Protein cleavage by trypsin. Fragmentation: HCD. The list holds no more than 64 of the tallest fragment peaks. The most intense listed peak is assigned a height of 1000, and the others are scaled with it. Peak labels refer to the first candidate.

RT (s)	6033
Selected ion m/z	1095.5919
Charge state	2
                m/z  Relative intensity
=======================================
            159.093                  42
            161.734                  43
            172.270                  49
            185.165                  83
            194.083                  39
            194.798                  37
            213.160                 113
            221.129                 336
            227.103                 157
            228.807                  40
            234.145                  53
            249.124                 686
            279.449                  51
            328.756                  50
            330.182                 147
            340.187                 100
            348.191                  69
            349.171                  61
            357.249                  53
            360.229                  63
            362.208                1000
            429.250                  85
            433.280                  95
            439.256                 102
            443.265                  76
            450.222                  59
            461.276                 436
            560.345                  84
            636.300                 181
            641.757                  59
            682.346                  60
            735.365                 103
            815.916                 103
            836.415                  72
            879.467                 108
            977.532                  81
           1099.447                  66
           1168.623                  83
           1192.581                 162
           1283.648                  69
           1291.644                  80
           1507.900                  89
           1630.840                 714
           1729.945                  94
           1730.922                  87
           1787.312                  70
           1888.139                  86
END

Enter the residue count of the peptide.
A total of 19 residues.

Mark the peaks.
234.145 = y2; 349.171 = y3; 450.222 = y4; 636.300 = y5; 735.365 = y6; 836.415 = y7; 1192.581 = y10; 1291.644 = y11; 1630.840 = y14; 815.916 = y14++; 249.124 = b2; 362.208 = b3; 461.276 = b4; 560.345 = b5; 443.265 = b4-H2O; 221.129 = a2; 433.280 = a4; 185.165 = int. LV-CO; 213.160 = int. LV; 227.103 = int. PE; 340.187 = int. PEL; 360.229 = int. FLV; 439.256 = int. VPEL; 159.093 = imm W

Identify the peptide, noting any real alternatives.
  TFLVVPELVNELTVWTDSK, very strong, 99%